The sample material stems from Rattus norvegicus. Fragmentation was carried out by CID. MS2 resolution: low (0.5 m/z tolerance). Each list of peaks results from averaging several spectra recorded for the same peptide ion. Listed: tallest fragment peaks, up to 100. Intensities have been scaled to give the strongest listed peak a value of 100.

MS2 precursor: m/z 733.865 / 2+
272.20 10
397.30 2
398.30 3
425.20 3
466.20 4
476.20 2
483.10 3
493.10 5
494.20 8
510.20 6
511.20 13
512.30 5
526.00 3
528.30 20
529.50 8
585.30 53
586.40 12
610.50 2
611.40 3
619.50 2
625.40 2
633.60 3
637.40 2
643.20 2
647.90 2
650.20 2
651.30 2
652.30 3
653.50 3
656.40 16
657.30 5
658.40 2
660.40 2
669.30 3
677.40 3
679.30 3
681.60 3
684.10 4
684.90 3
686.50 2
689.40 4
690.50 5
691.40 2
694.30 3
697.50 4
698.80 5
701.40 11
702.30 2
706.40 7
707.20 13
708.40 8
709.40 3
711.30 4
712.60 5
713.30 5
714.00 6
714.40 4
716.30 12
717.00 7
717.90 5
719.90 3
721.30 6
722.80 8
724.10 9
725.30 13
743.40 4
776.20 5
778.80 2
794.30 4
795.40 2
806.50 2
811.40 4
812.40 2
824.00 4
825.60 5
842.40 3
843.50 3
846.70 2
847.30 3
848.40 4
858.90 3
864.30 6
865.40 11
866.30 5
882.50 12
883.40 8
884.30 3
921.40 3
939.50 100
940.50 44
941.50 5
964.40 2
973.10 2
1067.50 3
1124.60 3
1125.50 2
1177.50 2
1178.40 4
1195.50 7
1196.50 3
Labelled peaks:
* 272.20 = y2+ +PR
* 585.30 = y5+ +PSE
* 656.40 = y6+ +A
* 743.40 = y7+ +S
* 842.40 = y8+ +V
* 939.50 = y9+ +P
* 1067.50 = y10+ +Q
* 1124.60 = y11+ +G
* 528.30 = b5+
* 625.40 = b6+ +P
* 811.40 = b8+ +VS
* 882.50 = b9+ +A
* 1195.50 = b12+ +PSE
* 510.20 = b5-H2O+
* 511.20 = b5-NH3+
* 706.40 = b7-H2O+
* 865.40 = b9-NH3+
* 1177.50 = b12-H2O+
* 512.30 = b5-NH3+ isotope
* 586.40 = y5+ isotope
* 657.30 = y6+ isotope
* 812.40 = b8+ isotope
* 866.30 = b9-NH3+ isotope
* 883.40 = b9+ isotope
* 940.50 = y9+ isotope
* 1125.50 = y11+ isotope
* 1196.50 = b12+ isotope
Proposed peptide: LDNGQPVSAPSEPR - 0.99
Modified residues: none
Calculated mass: 1465.7161 Da
Share of listed intensity explained: 55%
Cleavages seen: 8 of 13
Source protein: Solute carrier family 13 member 2 (Slc13a2, P70545)
Taxon: Rattus norvegicus
Residues the ladder does not order: L1-N3, P10-E12, P13-R14